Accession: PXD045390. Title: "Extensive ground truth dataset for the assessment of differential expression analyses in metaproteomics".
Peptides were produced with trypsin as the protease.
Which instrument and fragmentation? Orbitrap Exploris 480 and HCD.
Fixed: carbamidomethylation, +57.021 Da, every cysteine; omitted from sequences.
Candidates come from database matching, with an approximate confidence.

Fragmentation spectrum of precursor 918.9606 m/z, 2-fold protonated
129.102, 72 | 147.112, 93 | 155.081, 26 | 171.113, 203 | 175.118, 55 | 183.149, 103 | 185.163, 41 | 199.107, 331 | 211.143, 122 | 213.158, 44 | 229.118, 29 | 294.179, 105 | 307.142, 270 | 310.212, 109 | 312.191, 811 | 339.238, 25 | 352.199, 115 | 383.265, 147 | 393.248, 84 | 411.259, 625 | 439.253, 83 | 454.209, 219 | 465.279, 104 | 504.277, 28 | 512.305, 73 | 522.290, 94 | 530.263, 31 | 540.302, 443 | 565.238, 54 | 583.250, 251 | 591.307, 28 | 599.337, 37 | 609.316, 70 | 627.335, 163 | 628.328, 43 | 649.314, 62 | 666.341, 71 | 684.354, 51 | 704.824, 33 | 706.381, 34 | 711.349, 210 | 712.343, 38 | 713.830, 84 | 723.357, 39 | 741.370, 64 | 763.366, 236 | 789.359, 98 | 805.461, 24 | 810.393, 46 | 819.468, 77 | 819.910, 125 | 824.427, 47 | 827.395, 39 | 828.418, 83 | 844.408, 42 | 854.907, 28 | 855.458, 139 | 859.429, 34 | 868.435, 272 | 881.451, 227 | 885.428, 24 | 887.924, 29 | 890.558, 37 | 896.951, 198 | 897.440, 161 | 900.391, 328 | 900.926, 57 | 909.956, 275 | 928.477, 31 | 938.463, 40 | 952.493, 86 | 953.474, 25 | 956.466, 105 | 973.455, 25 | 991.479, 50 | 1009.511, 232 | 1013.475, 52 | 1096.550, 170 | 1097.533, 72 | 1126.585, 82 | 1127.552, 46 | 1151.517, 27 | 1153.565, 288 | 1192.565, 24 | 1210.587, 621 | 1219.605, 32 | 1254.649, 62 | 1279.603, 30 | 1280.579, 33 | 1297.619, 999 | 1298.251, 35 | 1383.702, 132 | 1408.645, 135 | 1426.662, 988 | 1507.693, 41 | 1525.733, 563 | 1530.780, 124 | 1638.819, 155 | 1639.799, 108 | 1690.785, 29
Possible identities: {"TPIVESGGSGAGLKEFCK": "near certain, 99%"}
Formula: C79H129N21O27S
Monoisotopic mass: 1835.9087 Da
Cleavages seen: 17 of 17
Source protein: Solute-binding component of ABC transporter (RL0542, Q1MLW7)
Location: 55-72
Fragment assignments:
147.11  y_1 +K
307.14  y_2 +C
454.21  y_3 +F
583.25  y_4 +E
711.35  y_5 +K
824.43  y_6 +L
881.45  y_7 +G
952.49  y_8 +A
1009.51  y_9 +G
1096.55  y_10 +S
1153.57  y_11 +G
1210.59  y_12 +G
1297.62  y_13 +S
649.31  y_13^2
1426.66  y_14 +E
713.83  y_14^2
1525.73  y_15 +V
763.37  y_15^2
1638.82  y_16 +I
819.91  y_16^2
868.44  y_17^2 +P
199.11  b_2 +TP
312.19  b_3 +I
411.26  b_4 +V
540.30  b_5 +E
627.34  b_6 +S
684.35  b_7 +G
741.37  b_8 +G
828.42  b_9 +S
885.43  b_10 +G
956.47  b_11 +A
1013.48  b_12 +G
1126.59  b_13 +L
1254.65  b_14 +K
1383.70  b_15 +E
1530.78  b_16 +F
1690.79  b_17 +C
129.10  y_1-H2O
565.24  y_4-H2O
1192.57  y_12-H2O
1279.60  y_13-H2O
1280.58  y_13-NH3
1408.65  y_14-H2O
704.82  y_14-H2O^2
859.43  y_17-H2O^2
294.18  b_3-H2O
393.25  b_4-H2O
522.29  b_5-H2O
609.32  b_6-H2O
666.34  b_7-H2O
723.36  b_8-H2O
810.39  b_9-H2O
938.46  b_11-H2O
171.11  a_2
383.27  a_4
512.31  a_5
599.34  a_6
928.48  a_11
909.96  parent-H2O^2
183.15  internal PI-CO
185.16  internal IV-CO
211.14  internal PI
213.16  internal IV
229.12  internal VE
310.21  internal PIV
439.25  internal PIVE